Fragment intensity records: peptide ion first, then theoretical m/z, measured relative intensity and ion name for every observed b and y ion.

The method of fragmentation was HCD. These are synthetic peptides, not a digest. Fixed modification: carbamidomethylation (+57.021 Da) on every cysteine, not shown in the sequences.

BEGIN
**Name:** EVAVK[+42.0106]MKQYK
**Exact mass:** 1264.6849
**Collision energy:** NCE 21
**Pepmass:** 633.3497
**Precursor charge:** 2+
Product m/z        relative abundance Ion
147.113            12.0               y1
229.118            16.0               b2
300.155            24.0               b3
310.176            14.0               y2
399.224            5.0                b4
434.241            4.0                y6++
438.235            13.0               y3
478.765            3.0                b8++
483.776            29.0               y7++
519.294            100.0              y8++
560.297            3.0                b9++
566.330            13.0               y4
568.828            20.0               y9++
569.329            17.0               b5
697.370            20.0               y5
700.370            4.0                b6
828.465            4.0                b7
867.476            46.0               y6
956.523            13.0               b8
966.544            25.0               y7
1037.581           39.0               y8
1119.587           14.0               b9
END

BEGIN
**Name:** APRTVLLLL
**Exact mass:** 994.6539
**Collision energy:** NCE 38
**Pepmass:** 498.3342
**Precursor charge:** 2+
Product m/z        relative abundance Ion
132.102            17.0               y1
245.186            16.0               y2
319.703            1.0                b6++
325.198            3.0                b3
426.246            2.0                b4
525.314            18.0               b5
638.398            83.0               b6
751.482            100.0              b7
864.567            12.0               b8
END

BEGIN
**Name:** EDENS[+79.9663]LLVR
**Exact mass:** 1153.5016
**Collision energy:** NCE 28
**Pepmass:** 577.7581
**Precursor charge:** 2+
Product m/z        relative abundance Ion
175.119            94.0               y1
245.077            21.0               b2
274.187            98.0               y2
387.271            100.0              y3
500.355            26.0               y4
667.354            20.0               y5
781.397            22.0               y6
1025.466           6.0                y8
END

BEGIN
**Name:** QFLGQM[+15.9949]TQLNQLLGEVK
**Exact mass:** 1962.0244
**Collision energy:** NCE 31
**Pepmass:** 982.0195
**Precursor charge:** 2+
Product m/z        relative abundance Ion
147.113            28.0               y1
246.181            55.0               y2
276.134            64.0               b2
375.224            10.0               y3
389.218            40.0               b3
432.245            100.0              y4
446.240            14.0               b4
545.329            60.0               y5
574.298            5.0                b5
658.413            30.0               y6
721.334            4.0                b6
786.472            17.0               y7
822.381            3.0                b7
844.456            3.0                y15++
900.515            54.0               y8
1013.599           43.0               y9
1063.524           3.0                b9
1141.658           21.0               y10
1177.567           2.0                b10
1242.705           39.0               y11
1389.741           18.0               y12
1517.799           3.0                y13
1574.821           17.0               y14
1687.905           5.0                y15
END

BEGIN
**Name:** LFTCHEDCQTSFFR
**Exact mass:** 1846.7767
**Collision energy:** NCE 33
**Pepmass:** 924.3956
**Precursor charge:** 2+
Product m/z        relative abundance Ion
175.119            37.0               y1
261.160            50.0               b2
322.187            16.0               y2
362.207            18.0               b3
469.256            17.0               y3
522.238            3.0                b4
556.288            28.0               y4
657.336            25.0               y5
659.297            14.0               b5
663.780            78.0               y10++
743.796            38.0               y11++
785.394            13.0               y6
788.340            13.0               b6
794.319            58.0               y12++
867.854            26.0               y13++
903.367            15.0               b7
945.425            64.0               y7
1060.452           80.0               y8
1063.397           4.0                b8
1189.494           100.0              y9
1292.503           2.0                b10
1326.553           64.0               y10
1379.536           2.0                b11
1486.584           17.0               y11
1526.604           1.0                b12
1587.631           17.0               y12
END

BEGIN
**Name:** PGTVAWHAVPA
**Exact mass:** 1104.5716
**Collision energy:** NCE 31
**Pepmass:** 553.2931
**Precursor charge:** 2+
Product m/z        relative abundance Ion
155.081            6.0                b2
187.108            100.0              y2
256.129            6.0                b3
286.176            3.0                y3
355.198            2.0                b4
375.190            20.0               b7++
410.709            32.0               b8++
426.235            3.0                b5
460.243            8.0                b9++
612.314            5.0                b6
749.373            6.0                b7
751.389            1.0                y7
820.410            23.0               b8
919.478            27.0               b9
1008.526           2.0                y10
END

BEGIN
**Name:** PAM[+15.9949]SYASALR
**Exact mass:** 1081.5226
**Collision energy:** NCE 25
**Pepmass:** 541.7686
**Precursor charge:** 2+
Product m/z        relative abundance Ion
169.097            59.0               b2
175.119            13.0               y1
288.203            3.0                y2
316.133            65.0               b3
359.240            3.0                y3
403.165            19.0               b4
446.272            30.0               y4
457.724            39.0               y8++
493.242            20.0               y9++
517.309            68.0               y5
566.228            15.0               b5
637.265            11.0               b6
680.373            43.0               y6
767.405            100.0              y7
908.418            3.0                b9
914.440            78.0               y8
END

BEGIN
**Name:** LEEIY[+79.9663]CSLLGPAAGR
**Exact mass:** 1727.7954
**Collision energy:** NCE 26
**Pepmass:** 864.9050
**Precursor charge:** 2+
Product m/z        relative abundance Ion
175.119            5.0                y1
232.140            15.0               y2
243.134            17.0               b2
303.178            9.0                y3
372.177            30.0               b3
374.215            2.0                y4
471.267            24.0               y5
485.261            6.0                b4
528.289            100.0              y6
641.373            34.0               y7
679.320            7.0                y12++
728.290            9.0                b5
743.842            8.0                y13++
754.457            10.0               y8
841.489            17.0               y9
888.321            4.0                b6
975.353            4.0                b7
1001.520           27.0               y10
1088.437           12.0               b8
1201.521           10.0               b9
1244.549           41.0               y11
1258.542           1.0                b10
1357.633           9.0                y12
1486.676           2.0                y13
1497.670           1.0                b13
END

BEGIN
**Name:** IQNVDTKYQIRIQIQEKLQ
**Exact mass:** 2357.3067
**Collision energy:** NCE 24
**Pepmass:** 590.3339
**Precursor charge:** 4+
Product m/z        relative abundance Ion
147.076            5.2                y1
242.150            33.8               b2
260.160            2.6                y2
356.193            5.2                b3
455.261            2.6                b4
570.288            6.5                b5
597.016            27.3               y14+++
634.888            2.6                y10++
635.358            11.7               y15+++
668.381            13.0               y16+++
698.917            3.9                y11++
700.392            2.6                b17+++
706.395            100.0              y17+++
738.086            3.9                b18+++
749.081            31.2               y18+++
780.449            7.8                y12++
800.944            1.3                b13++
952.534            2.6                y15++
END

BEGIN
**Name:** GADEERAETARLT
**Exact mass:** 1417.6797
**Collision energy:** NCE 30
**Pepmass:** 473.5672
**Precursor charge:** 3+
Product m/z        relative abundance Ion
120.066            6.0                y1
129.066            12.0               b2
244.093            3.0                b3
459.262            5.0                y8++
460.288            3.0                y4
523.783            20.0               y9++
561.336            7.0                y5
588.304            27.0               y10++
645.818            100.0              y11++
681.336            1.0                y12++
690.378            1.0                y6
761.415            2.0                y7
END

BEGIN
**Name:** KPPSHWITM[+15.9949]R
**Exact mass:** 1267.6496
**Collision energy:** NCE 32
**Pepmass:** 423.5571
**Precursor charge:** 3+
Product m/z        relative abundance Ion
175.119            46.2               y1
226.155            17.3               b2
274.153            3.8                b5++
322.154            17.3               y2
367.193            7.7                b6++
410.240            3.8                b4
423.202            53.8               y3
423.735            21.1               b7++
430.216            38.5               y6++
473.732            23.1               y7++
522.258            78.8               y8++
536.286            55.8               y4
547.299            32.7               b5
570.785            100.0              y9++
722.365            48.1               y5
733.378            5.8                b6
859.424            7.7                y6
946.456            9.6                y7
1043.509           7.7                y8
END